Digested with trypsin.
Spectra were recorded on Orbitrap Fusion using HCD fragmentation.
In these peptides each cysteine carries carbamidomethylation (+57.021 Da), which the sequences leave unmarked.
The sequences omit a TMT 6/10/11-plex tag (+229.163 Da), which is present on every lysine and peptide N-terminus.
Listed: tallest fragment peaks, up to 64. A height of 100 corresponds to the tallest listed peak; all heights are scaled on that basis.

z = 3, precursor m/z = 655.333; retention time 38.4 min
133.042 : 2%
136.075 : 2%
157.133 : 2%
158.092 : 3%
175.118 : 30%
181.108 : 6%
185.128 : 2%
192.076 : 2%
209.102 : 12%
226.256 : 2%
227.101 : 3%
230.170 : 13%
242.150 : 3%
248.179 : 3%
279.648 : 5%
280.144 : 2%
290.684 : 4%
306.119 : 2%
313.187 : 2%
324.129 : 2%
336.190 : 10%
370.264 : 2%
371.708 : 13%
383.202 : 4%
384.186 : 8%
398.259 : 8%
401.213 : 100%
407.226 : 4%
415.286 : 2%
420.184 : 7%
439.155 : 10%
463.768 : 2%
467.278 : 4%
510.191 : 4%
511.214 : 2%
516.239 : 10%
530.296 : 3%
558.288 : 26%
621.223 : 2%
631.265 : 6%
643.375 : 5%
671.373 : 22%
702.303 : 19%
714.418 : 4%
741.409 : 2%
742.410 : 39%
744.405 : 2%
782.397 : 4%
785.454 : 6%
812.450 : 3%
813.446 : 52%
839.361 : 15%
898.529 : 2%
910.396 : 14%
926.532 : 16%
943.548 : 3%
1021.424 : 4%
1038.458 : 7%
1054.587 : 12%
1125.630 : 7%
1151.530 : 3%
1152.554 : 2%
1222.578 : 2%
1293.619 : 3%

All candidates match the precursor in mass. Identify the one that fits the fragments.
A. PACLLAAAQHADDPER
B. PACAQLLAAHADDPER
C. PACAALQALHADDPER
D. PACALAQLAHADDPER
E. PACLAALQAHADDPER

E, sequence PACLAALQAHADDPER.

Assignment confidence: 99%
Assignments: y3 = 401.213, b6 = 813.446, b5 = 742.410, y1 = 175.118, b3 = 558.288, b4 = 671.373, y6 = 702.303, b7 = 926.532, y7 = 839.361, y8 = 910.396, whole tag = 230.170, internal-AH = 209.102, b8 = 1054.587, y4 = 516.239, internal-HADD = 439.155, b2 = 398.259, y3-NH3 = 384.186, y9 = 1038.458, y7++ = 420.184, b9 = 1125.630, y5 = 631.265, internal-AH-CO = 181.108, a6 = 785.454, a4 = 643.375, y9-NH3 = 1021.424, a5 = 714.418, b13++ = 782.397, y3-H2O = 383.202, internal-PE = 227.101, internal-LQ = 242.150, y1-NH3 = 158.092, a3 = 530.296, y10 = 1151.530, y12 = 1293.619, internal-LA = 185.128, y11 = 1222.578, imm. C(cam) = 133.042, internal-LA-CO = 157.133, internal-HAD = 324.129, internal-ALQ = 313.187, a7 = 898.529, y9-NH3++ = 511.214, a2 = 370.264